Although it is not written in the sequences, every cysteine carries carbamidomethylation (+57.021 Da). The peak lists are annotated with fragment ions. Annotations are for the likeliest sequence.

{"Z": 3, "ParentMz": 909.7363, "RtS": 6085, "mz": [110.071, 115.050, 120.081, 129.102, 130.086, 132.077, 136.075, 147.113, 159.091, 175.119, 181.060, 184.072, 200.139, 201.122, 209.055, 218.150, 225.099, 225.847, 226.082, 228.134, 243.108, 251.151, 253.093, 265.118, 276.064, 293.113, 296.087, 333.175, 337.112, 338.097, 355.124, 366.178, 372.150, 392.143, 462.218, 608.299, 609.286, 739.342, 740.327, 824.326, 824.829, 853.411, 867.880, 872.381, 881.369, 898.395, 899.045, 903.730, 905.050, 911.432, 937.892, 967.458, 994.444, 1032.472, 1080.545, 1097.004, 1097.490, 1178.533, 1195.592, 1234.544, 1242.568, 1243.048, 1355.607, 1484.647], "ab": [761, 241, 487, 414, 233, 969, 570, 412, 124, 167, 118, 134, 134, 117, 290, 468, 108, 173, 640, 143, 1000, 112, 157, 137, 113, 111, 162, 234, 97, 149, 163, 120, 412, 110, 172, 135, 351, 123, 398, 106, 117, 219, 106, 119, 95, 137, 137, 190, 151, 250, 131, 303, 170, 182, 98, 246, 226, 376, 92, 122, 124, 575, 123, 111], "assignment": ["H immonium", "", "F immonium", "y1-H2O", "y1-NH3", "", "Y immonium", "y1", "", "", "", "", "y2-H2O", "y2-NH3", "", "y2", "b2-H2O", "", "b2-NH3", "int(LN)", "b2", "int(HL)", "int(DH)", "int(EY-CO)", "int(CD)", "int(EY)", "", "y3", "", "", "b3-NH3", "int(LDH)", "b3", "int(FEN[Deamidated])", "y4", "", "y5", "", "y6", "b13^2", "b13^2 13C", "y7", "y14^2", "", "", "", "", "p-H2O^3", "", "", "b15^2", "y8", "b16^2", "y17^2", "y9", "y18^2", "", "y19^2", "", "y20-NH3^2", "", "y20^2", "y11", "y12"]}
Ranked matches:
#1 NQEYETLDHLECDLNLMFEN[Deamidated]AK | high
PTMs: deamidation on N20 | Bond coverage: 16 of 21 | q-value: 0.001 | Source protein: Protein polybromo-1 (PBRM1, Q86U86) | Residues: 439-460 | Observed mass: 2726.187 Da | Stretches of unproven order: N1-Q2, T6-D8, H9-L10, C12-D13

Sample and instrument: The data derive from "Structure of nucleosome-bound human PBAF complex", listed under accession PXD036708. The sample originates from Homo sapiens. Recorded for this sample: strain: Expi293F; material: purified recombinant PBAF complex bound to acetylated nucleosome; treatment: DSS cross-linking with ADP-BeF3. Proteins were cut into peptides with trypsin. Note that the data were acquired on Q Exactive with HCD fragmentation.